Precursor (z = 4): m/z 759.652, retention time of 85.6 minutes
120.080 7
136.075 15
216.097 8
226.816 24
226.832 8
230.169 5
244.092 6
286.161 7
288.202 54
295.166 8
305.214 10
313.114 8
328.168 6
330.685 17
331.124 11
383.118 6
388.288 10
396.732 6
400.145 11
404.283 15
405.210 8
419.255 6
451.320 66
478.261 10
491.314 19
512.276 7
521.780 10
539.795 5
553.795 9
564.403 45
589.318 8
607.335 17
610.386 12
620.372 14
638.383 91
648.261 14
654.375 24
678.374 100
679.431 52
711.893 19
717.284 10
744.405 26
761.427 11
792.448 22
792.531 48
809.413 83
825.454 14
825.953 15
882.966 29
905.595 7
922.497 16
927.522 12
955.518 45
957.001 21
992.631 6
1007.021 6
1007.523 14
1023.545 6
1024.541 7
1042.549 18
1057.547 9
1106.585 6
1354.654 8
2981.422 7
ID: [+304.2071]-NSTAMLTTFNEVN[+0.9840]MK[+304.2071]PIMDLR, fairly high, 95%
PTMs: a TMTpro tag on the N-terminus, deamidation on N13 and a TMTpro tag on K15
Calculated mass: 3034.5787 Da
Matched peaks: 120.080 (immonium F); 288.202 (y2); 305.214 (whole tag); 419.255 (b1); 607.335 (b3); 654.375 (y8(2+)); 678.374 (b4); 711.893 (y9(2+)); 744.405 (y6); 761.427 (y10(2+)); 809.413 (b5); 825.953 (y11(2+)); 882.966 (y12(2+)); 922.497 (b6); 1007.021 (y14(2+)); 1007.523 (y14(2+) iso1); 1023.545 (b7); 1057.547 (y15(2+)); 1106.585 (b8-18)

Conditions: The proteins underwent trypsin digestion. For these measurements the instrument was Orbitrap Fusion Lumos.